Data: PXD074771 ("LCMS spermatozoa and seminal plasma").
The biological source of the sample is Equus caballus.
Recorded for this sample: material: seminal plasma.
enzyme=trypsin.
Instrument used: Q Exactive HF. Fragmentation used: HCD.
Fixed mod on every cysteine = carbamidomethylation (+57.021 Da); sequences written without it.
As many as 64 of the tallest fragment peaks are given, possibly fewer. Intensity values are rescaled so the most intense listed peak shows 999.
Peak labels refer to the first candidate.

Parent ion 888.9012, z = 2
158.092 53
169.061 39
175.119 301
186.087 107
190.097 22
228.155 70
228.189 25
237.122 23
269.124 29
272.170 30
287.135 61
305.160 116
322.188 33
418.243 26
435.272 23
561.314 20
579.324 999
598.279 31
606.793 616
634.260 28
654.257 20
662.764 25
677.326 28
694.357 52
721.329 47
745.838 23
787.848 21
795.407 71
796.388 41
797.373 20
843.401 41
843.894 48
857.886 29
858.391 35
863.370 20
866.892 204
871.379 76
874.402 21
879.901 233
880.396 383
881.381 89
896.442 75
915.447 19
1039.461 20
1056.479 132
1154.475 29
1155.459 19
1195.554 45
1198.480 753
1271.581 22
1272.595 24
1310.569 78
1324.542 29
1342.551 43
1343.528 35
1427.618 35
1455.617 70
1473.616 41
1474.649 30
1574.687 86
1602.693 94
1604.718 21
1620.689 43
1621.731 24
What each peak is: a2 158.092; b2-17 169.061; y1 175.119; b2 186.087; b3-18 269.124; b3 287.135; y2-17 305.160; y2 322.188; y3-17 418.243; y3 435.272; y5-18 561.314; y5 579.324; y10-17^2 598.279; y10^2 606.793; b12-18^2 662.764; y6-17 677.326; y6 694.357; b6 721.329; y12^2 745.838; y13-17^2 787.848; y7 795.407; prec-18^2 879.901; prec-17^2 880.396; y8 896.442; y9-17 1039.461; y9 1056.479; y10-17 1195.554; b10 1198.480; y11-17 1310.569; a13 1427.618; b13 1455.617; y13-17 1574.687; b14 1602.693
Proposed peptide: GQTYDRCTTDGSLFR, 99%
Modifications: only the fixed ones
Formula: C73H113N23O27S
Calculated mass: 1775.7897 Da
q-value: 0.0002
Stretches of unproven order: G1-Q2, Y4-D5, G11-S12